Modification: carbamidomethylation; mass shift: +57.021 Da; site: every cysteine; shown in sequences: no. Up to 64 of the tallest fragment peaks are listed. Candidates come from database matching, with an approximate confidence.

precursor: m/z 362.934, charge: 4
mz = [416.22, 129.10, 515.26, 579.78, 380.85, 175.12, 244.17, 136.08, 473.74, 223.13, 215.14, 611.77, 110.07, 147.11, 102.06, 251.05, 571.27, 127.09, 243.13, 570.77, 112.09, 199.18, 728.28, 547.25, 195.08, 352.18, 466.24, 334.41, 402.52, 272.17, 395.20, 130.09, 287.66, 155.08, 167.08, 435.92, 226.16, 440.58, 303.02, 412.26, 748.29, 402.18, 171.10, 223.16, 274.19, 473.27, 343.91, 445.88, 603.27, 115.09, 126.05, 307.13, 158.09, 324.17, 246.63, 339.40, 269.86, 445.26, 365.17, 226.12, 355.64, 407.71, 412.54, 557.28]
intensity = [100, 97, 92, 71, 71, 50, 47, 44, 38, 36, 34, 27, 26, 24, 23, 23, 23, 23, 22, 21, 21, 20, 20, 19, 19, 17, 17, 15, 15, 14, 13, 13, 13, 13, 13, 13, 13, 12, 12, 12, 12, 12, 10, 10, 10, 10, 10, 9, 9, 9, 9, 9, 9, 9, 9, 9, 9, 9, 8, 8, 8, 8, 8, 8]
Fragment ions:
mz,ion
416.22,y6++
515.26,y8-CH4SO++
579.78,y9-CH4SO++
175.12,y1+
473.74,y7++
223.13,y3++
611.77,y9++
102.06,imm(E)
112.09,imm(R-NH3)
199.18,a2+
547.25,y8++
352.18,y5++
287.66,y4++
445.88,y10+++
603.27,y9-NH3++
158.09,y1-NH3+
445.26,y3+
365.17,y8+++
407.71,y6-NH3++
557.28,y4-NH3+
Peptide: ILEM[Oxidation]DKEENRR
Estimated probability: 99%
Chemical formula: C58H101N19O22S
Theoretical neutral mass: 1447.7089 Da
Intensity explained: 41%
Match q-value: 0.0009
Protein match: RNA demethylase ALKBH5 (ALKBH5, Q6P6C2)
Species: Homo sapiens
Neutral mass: 1447.707 Da
Order taken from the database: N9-R10

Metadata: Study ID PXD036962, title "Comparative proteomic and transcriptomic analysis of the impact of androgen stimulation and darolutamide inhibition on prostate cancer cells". Species of origin: Homo sapiens. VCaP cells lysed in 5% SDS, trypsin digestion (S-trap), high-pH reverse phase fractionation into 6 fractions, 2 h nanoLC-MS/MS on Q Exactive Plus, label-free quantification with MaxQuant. Sample details: strain: VCaP; material: prostate cancer cell line. Enzymatic digestion was performed using trypsin. Fragmentation: HCD; instrument: Q Exactive Plus.